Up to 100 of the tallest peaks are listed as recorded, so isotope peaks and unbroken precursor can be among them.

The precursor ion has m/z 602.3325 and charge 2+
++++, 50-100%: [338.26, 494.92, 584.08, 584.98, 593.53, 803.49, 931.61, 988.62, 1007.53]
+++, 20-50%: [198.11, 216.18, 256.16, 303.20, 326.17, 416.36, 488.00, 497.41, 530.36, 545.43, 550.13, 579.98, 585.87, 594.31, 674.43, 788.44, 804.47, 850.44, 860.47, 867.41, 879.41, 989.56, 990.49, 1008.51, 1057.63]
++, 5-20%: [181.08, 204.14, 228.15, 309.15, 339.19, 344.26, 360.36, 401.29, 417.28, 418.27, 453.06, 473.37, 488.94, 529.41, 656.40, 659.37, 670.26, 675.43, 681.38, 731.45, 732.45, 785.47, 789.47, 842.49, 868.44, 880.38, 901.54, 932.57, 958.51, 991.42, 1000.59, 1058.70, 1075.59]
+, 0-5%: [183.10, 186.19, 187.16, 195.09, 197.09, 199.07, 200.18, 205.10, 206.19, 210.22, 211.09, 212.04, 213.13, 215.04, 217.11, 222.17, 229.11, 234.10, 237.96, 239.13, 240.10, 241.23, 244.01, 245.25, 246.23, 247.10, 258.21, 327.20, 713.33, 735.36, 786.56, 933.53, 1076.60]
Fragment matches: 246.23 y2; 303.20 y3; 416.36 y4; 545.43 y5; 674.43 y6; 860.47 y7; 988.62 y8; 494.92 y8^2; 216.18 b2; 344.26 b3; 530.36 b4; 659.37 b5; 788.44 b6; 901.54 b7; 958.51 b8; 1057.63 b9; 529.41 b9^2; 228.15 y2-18; 656.40 y6-18; 842.49 y7-18; 198.11 b2-18; 593.53 precursor-18^2; 417.28 y4 13C; 675.43 y6 13C; 789.47 b6 13C; 989.56 y8 13C; 1058.70 b9 13C
Suggested sequence: SKKE[Carbamidomethyl]EELGVK
Probability correct: 0.45
Competing matches: SKKEE[Carbamidomethyl]ELGVK (confidence 0.30); other (confidence 0.25)
Too few site-determining ions to place the modification firmly.
Measured neutral mass: 1202.650 Da

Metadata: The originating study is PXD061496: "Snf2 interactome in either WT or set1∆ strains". Derived from Saccharomyces cerevisiae. Recorded for this sample: material: Snf2-GFP affinity purification; extract: GFP nanobody pull-down, in-gel trypsin digest. The digestion used trypsin. Analysis was carried out on Orbitrap Fusion. Fragment m/z values are accurate only to about 0.5.